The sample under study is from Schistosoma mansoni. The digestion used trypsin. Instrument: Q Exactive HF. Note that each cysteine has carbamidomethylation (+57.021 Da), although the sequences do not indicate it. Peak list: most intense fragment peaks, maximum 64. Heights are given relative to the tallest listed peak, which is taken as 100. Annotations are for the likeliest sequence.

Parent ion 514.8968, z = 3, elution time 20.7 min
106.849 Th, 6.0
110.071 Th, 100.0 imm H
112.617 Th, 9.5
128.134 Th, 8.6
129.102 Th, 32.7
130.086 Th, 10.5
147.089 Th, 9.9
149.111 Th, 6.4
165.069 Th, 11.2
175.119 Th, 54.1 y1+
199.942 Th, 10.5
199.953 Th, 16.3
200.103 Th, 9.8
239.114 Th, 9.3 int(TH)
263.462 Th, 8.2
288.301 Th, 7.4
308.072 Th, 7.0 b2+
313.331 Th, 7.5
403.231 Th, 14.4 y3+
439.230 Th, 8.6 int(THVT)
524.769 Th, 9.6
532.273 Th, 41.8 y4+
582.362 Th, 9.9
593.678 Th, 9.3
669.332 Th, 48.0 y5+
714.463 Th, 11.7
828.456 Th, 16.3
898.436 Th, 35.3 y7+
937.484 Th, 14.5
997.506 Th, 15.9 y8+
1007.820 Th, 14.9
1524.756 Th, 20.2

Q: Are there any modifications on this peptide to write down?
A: Yes. Reportable: oxidation on M1.

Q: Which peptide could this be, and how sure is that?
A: M[Oxidation]CTHVTQHEIDR - almost certain, 99%

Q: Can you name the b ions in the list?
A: b2.

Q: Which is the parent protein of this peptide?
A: Mitochondrial-processing peptidase subunit beta (A0A3Q0KC72), residues 373 to 384.